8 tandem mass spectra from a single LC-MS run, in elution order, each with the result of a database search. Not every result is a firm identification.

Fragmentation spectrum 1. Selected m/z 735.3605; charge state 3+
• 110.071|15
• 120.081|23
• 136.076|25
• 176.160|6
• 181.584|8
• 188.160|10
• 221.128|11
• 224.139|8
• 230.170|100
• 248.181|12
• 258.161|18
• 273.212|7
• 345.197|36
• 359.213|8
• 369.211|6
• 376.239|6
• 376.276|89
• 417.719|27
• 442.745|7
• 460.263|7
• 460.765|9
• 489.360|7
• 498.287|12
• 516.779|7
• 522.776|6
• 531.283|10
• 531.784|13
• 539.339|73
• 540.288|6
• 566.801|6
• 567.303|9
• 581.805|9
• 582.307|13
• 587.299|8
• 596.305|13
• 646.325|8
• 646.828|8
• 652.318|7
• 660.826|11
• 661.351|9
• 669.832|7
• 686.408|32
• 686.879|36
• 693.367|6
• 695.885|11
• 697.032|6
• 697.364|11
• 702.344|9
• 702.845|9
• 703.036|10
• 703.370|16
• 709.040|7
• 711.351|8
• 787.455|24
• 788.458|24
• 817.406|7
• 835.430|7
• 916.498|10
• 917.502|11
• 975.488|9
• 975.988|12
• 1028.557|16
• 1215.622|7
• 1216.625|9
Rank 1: (+229.16)-ERYSS(+79.97)LNEETFYK(+229.16)
ID confidence: 60%
Not ruled out: (+229.16)-ERYS(+79.97)SLNEETFYK(+229.16) (35%)
Organism: Plasmodium falciparum | Precursor neutral mass: 2203.060 Da
Identified fragments under the best match: 230.170 (intact tag); 376.276 (y1); 539.339 (y2); 686.408 (y3); 417.719 (b5-H3PO4²⁺); 136.076 (imm Y); 788.458 (y4+i); 787.455 (y4); 120.081 (imm F); 258.161 (b2²⁺); 531.784 (b7-H3PO4²⁺+i); 498.287 (b2-NH3); 917.502 (y5+i); 916.498 (y5); 531.283 (b7-H3PO4²⁺); 661.351 (b3-NH3); 359.213 (b1)

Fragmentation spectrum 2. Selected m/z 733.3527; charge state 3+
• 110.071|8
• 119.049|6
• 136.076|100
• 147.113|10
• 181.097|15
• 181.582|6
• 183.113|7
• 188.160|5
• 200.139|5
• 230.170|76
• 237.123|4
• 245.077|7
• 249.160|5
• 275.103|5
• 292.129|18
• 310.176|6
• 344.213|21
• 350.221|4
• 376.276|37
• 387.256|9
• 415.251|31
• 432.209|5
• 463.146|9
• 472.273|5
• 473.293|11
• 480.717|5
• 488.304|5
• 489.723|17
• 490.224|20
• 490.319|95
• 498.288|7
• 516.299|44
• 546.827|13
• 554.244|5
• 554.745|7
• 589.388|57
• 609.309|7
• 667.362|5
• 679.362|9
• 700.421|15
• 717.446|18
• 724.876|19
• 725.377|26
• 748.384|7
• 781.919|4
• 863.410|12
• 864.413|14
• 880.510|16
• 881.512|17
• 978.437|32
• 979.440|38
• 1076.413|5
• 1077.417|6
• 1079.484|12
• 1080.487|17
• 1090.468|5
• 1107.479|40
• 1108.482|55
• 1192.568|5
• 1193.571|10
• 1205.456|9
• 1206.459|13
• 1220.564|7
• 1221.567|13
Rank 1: (+229.16)-NATYS(+79.97)DDEIYQVNK(+229.16)
ID confidence: 99%
Mods: a TMT 6/10/11-plex tag on the N-terminus, phosphorylation on S5 and a TMT 6/10/11-plex tag on K14 | Molecular formula: C87[13C]8H147N20[15N]2O35P | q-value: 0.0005 | Organism: Plasmodium falciparum | Precursor neutral mass: 2197.036 Da
Identified fragments: 136.076 (imm Y); 490.319 (y2); 230.170 (intact tag); 589.388 (y3); 516.299 (b3); 1107.479 (b8-H3PO4); 979.440 (b7-H3PO4+i); 376.276 (y1); 978.437 (b7-H3PO4); 415.251 (b2); 344.213 (b1); 717.446 (y4); 292.129 (int YQ); 881.512 (y5+i); 880.510 (y5); 700.421 (y4-NH3); 1206.459 (b8+i); 863.410 (b6-H3PO4); 473.293 (y2-NH3); 1205.456 (b8); 387.256 (a2); 679.362 (b4); 498.288 (b3-H2O); 245.077 (int DE); 1220.564 (b9-H3PO4); 748.384 (b5-H3PO4); 1077.417 (b7+i); 488.304 (a3); 1076.413 (b7)

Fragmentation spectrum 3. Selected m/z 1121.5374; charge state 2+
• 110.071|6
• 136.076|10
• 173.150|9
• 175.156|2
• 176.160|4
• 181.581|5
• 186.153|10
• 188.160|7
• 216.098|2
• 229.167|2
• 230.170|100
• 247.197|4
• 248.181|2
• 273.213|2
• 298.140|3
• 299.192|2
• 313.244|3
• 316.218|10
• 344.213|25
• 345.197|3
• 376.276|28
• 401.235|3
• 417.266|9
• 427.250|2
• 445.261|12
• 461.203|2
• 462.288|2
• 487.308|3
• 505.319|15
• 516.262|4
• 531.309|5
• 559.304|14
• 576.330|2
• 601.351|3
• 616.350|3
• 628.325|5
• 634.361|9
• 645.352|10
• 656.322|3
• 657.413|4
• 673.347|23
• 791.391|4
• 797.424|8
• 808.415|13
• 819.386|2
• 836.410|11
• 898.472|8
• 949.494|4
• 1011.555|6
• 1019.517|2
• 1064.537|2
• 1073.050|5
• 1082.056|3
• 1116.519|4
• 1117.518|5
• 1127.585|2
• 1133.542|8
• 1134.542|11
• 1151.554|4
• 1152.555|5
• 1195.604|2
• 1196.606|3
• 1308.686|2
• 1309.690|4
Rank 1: (+229.16)-NTNNYLS(+79.97)DITYEEK(+229.16)
ID confidence: 98%
Mods: a TMT 6/10/11-plex tag on the N-terminus, phosphorylation on S7 and a TMT 6/10/11-plex tag on K14 | Molecular formula: C89[13C]8H151N20[15N]2O36P | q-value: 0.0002 | Organism: Plasmodium falciparum | Precursor neutral mass: 2241.060 Da
Identified fragments: 230.170 (intact tag); 376.276 (y1); 344.213 (b1); 673.347 (b4); 505.319 (y2); 559.304 (b3); 808.415 (a5); 445.261 (b2); 836.410 (b5); 1134.542 (b8-H3PO4+i); 316.218 (a1); 136.076 (imm Y); 645.352 (a4); 634.361 (y3); 417.266 (a2); 1133.542 (b8-H3PO4); 797.424 (y4); 898.472 (y5); 1011.555 (y6); 531.309 (a3); 949.494 (b6); 656.322 (b4-NH3); 616.350 (y3-H2O); 1196.606 (y8-H3PO4+i); 487.308 (y2-H2O); 1195.604 (y8-H3PO4); 819.386 (b5-NH3); 216.098 (int TN); 1308.686 (y9-H3PO4); 427.250 (b2-H2O)

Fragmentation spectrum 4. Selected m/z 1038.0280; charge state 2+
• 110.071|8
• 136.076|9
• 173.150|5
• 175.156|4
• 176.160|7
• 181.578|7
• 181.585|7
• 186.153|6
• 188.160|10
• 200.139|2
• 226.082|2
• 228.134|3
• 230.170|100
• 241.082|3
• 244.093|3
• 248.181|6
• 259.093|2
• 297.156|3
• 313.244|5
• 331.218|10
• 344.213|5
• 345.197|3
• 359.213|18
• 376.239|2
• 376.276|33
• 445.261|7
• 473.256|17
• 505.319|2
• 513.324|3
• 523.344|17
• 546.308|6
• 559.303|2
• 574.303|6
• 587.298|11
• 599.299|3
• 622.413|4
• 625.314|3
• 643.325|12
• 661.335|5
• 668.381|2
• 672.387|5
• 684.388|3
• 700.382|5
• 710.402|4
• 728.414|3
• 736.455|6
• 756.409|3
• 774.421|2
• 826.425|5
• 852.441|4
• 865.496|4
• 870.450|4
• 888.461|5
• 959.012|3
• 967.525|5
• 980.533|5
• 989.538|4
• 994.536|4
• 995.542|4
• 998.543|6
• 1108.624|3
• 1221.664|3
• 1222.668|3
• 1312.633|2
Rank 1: (+229.16)-ENTS(+79.97)INIEENVFK(+229.16)
ID confidence: 98%
Mods: a TMT 6/10/11-plex tag on the N-terminus, phosphorylation on S4 and a TMT 6/10/11-plex tag on K13 | Molecular formula: C82[13C]8H146N19[15N]2O32P | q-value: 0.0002 | Organism: Plasmodium falciparum | Precursor neutral mass: 2074.041 Da
Identified fragments: 230.170 (intact tag); 376.276 (y1); 359.213 (b1); 473.256 (b2); 523.344 (y2); 643.325 (b4-H3PO4); 331.218 (a1); 445.261 (a2); 546.308 (a3); 574.303 (b3); 736.455 (y4); 622.413 (y3); 995.542 (y6+i); 865.496 (y5); 870.450 (b6-H3PO4); 994.536 (y6); 756.409 (b5-H3PO4); 1222.668 (y8+i); 1221.664 (y8)

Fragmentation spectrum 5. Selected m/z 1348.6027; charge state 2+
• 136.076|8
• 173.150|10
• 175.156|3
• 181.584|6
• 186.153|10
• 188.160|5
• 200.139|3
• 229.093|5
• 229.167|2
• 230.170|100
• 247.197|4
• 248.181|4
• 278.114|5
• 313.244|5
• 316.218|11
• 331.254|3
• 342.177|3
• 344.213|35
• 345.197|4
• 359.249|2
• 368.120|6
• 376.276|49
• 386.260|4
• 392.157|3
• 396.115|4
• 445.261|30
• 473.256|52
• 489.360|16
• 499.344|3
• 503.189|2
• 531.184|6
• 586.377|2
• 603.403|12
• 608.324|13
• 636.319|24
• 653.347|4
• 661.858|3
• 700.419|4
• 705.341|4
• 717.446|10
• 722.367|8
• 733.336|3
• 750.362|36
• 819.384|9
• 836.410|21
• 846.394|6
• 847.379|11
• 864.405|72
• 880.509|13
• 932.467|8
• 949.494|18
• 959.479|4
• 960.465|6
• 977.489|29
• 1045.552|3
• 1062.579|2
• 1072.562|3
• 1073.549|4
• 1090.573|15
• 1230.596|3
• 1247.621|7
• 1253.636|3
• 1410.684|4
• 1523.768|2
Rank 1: (+229.16)-NEYNNILYS(+79.97)S(+79.97)NDYNNIK(+229.16)
ID confidence: 90%
Not ruled out: (+229.16)-NEYNNILY(+79.97)S(+79.97)SNDYNNIK(+229.16) (5%)
Mods: a TMT 6/10/11-plex tag on the N-terminus, phosphorylation on S9, phosphorylation on S10 and a TMT 6/10/11-plex tag on K17 | Molecular formula: C106[13C]8H174N26[15N]2O43P2 | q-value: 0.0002 | Organism: Plasmodium falciparum | Precursor neutral mass: 2695.191 Da
Identified fragments under the best match: 230.170 (intact tag); 864.405 (b5); 473.256 (b2); 376.276 (y1); 750.362 (b4); 344.213 (b1); 445.261 (a2); 977.489 (b6); 636.319 (b3); 836.410 (a5); 949.494 (a6); 489.360 (y2); 1090.573 (b7); 608.324 (a3); 880.509 (y5); 603.403 (y3); 316.218 (a1); 847.379 (b5-NH3); 717.446 (y4); 136.076 (imm Y); 722.367 (a4); 960.465 (b6-NH3); 846.394 (b5-H2O); 229.093 (int NN); 278.114 (int YN); 700.419 (y4-NH3); 1073.549 (b7-NH3); 959.479 (b6-H2O); 392.157 (int YNN); 342.177 (int NNI); 733.336 (b4-NH3); 1072.562 (b7-H2O); 1253.636 (b8); 1062.579 (a7); 586.377 (y3-NH3); 359.249 (y1-NH3)

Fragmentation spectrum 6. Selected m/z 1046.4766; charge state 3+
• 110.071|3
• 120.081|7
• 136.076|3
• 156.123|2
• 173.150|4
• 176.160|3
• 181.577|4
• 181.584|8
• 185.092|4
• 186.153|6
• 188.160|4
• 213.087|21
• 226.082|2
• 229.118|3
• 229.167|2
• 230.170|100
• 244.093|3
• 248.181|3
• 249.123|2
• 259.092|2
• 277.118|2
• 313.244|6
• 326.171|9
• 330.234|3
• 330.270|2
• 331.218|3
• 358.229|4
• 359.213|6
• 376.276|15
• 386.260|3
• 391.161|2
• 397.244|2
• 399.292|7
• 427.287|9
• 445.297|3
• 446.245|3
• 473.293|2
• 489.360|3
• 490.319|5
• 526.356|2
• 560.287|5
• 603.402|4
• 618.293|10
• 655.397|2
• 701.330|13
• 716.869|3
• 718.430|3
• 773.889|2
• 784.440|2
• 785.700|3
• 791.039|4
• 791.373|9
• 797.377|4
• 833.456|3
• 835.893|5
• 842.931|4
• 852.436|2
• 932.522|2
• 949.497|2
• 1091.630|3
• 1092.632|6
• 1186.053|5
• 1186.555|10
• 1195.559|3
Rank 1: (+229.16)-QSDSK(+229.16)NS(+79.97)FDNY(+79.97)WDVDDINK(+229.16)
ID confidence: 35%
Not ruled out: (+229.16)-QSDS(+79.97)K(+229.16)NS(+79.97)FDNYWDVDDINK(+229.16) (30%); (+229.16)-QSDS(+79.97)K(+229.16)NSFDNY(+79.97)WDVDDINK(+229.16) (20%)
Organism: Plasmodium falciparum | Precursor neutral mass: 3136.408 Da
Identified fragments under the best match: 230.170 (intact tag); 376.276 (y1); 120.081 (imm F); 490.319 (y2); 560.287 (b3); 358.229 (b1); 603.402 (y3); 718.430 (y4); 136.076 (imm Y); 330.234 (a1); 833.456 (y5); 932.522 (y6); 473.293 (y2-NH3)

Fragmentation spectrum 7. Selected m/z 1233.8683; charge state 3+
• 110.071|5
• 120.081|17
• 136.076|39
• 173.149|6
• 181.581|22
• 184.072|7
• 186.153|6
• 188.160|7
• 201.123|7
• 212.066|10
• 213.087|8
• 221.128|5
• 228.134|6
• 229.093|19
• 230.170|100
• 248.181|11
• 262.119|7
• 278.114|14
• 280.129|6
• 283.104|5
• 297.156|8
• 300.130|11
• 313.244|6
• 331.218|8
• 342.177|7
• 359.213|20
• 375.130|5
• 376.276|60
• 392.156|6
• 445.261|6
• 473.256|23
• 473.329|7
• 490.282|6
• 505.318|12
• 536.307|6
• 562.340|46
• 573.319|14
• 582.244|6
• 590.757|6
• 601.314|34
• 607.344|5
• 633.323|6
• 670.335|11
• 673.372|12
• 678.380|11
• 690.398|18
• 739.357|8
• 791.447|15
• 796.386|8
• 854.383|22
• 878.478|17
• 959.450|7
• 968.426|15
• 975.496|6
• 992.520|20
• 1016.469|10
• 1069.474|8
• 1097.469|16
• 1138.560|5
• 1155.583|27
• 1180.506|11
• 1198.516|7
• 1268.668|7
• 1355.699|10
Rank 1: (+229.16)-ENQS(+79.97)S(+79.97)DNETFNNAYNNLSIYNSTQGEK(+229.16)
ID confidence: 45%
Not ruled out: (+229.16)-ENQSS(+79.97)DNET(+79.97)FNNAYNNLSIYNSTQGEK(+229.16) (20%); (+229.16)-ENQS(+79.97)SDNET(+79.97)FNNAYNNLSIYNSTQGEK(+229.16) (15%); (+229.16)-ENQSS(+79.97)DNETFNNAY(+79.97)NNLSIYNSTQGEK(+229.16) (10%)
Organism: Plasmodium falciparum | Precursor neutral mass: 3698.583 Da
Identified fragments under the best match: 230.170 (intact tag); 376.276 (y1); 562.340 (y3); 136.076 (imm Y); 601.314 (b3); 1155.583 (y8); 473.256 (b2); 359.213 (b1); 992.520 (y7); 229.093 (int NN); 690.398 (y4); 878.478 (y6); 120.081 (imm F); 791.447 (y5); 278.114 (int YN); 573.319 (a3); 673.372 (y4-NH3); 505.318 (y2); 300.130 (int NNA); 670.335 (b4-H3PO4); 1355.699 (y10); 331.218 (a1); 1268.668 (y9); 201.123 (int LS); 262.119 (int FN); 342.177 (int NNL); 975.496 (y7-NH3); 228.134 (int NL); 392.156 (int YNN); 445.261 (a2); 1138.560 (y8-NH3)

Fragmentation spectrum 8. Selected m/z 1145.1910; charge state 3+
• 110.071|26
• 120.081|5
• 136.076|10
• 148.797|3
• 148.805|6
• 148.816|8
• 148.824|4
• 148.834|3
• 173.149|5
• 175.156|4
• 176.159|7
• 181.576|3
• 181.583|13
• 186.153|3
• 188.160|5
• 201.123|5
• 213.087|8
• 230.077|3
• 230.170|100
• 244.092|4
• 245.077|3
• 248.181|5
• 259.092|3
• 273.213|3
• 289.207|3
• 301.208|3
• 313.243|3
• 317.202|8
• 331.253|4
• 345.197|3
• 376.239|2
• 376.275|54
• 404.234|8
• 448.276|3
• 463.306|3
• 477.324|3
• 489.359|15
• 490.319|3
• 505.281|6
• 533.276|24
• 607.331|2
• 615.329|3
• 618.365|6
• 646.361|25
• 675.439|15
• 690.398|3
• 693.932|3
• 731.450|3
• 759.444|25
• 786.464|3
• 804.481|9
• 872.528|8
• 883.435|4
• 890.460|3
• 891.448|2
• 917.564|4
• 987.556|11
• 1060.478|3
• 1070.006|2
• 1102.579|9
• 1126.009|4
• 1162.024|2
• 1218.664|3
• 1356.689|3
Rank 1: (+229.16)-SSELLLDDAS(+79.97)NTHS(+79.97)NNEDNALEWLK(+229.16)
ID confidence: 50%
Not ruled out: (+229.16)-SSELLLDDAS(+79.97)NT(+79.97)HSNNEDNALEWLK(+229.16) (30%); (+229.16)-SSELLLDDASNT(+79.97)HS(+79.97)NNEDNALEWLK(+229.16) (15%)
Organism: Plasmodium falciparum | Precursor neutral mass: 3432.551 Da
Identified fragments under the best match: 230.170 (intact tag); 376.275 (y1); 110.071 (imm H); 646.361 (b4); 759.444 (b5); 533.276 (b3); 489.359 (y2); 675.439 (y3); 987.556 (b7); 1102.579 (b8); 804.481 (y4); 872.528 (b6); 317.202 (b1); 404.234 (b2); 505.281 (a3); 618.365 (a4); 917.564 (y5); 244.092 (int NE); 289.207 (a1); 731.450 (a5); 230.077 (int DN); 1356.689 (b11-H3PO4); 786.464 (y4-H2O); 245.077 (int ED); 376.239 (a2)

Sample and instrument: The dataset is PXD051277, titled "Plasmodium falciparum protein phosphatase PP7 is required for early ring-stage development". The biological source of the sample is Plasmodium falciparum 3D7. The study examines the role of the calcium-dependent phosphatase PP7 in asexual blood-stage Plasmodium falciparum using a rapamycin-inducible DiCre gene disruption line. Schizonts from vehicle (DMSO) and rapamycin-treated PP7-HA:loxP parasites (five replicates each) were pooled into one TMT10plex set for phosphoproteomics, so each run mixes both conditions. Sample conditions: strain: 3D7 DiCre PP7-HA:loxP; material: schizonts (saponin-lysed parasite pellet); medium: RPMI 1640 with Albumax II in human erythrocytes; extract: SMOAC phosphopeptide enrichment, basic reversed-phase fractionation; tmt channels: vehicle (DMSO) vs rapamycin-induced PP7 disruption, 5 each; fraction: fraction 4. Peptides were produced with trypsin as the protease. Setup: Orbitrap Eclipse, HCD.